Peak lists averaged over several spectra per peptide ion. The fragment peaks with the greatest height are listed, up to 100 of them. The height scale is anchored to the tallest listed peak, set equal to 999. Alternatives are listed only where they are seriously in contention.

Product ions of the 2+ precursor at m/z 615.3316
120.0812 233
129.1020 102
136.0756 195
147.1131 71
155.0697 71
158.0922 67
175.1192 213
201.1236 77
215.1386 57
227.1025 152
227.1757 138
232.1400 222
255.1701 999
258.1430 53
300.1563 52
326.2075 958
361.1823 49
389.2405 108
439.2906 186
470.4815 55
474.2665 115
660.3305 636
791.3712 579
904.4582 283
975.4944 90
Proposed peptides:
#1 (+27.99)-LLALMGELEGR: 0.99
Mods: formylation on the N-terminus; Chemical formula: C53H92N14O17S; Intensity explained: 80%; Backbone bonds with an ion: 8 of 10; From protein: Homoserine kinase (thrB, P00547); Protein positions: 123-133; Taxon: Escherichia coli
Peak labels: 255.17 b2, 326.21 b3, 660.33 y6, 791.37 y7, 904.46 y8, 232.14 y2, 175.12 y1, 439.29 b4, 227.18 a2, 474.27 y4, 975.49 y9, 158.09 y1-NH3, 300.16 internal GEL, 361.18 y3

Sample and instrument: Source organism: Escherichia coli. The technique used to fragment the peptides was HCD.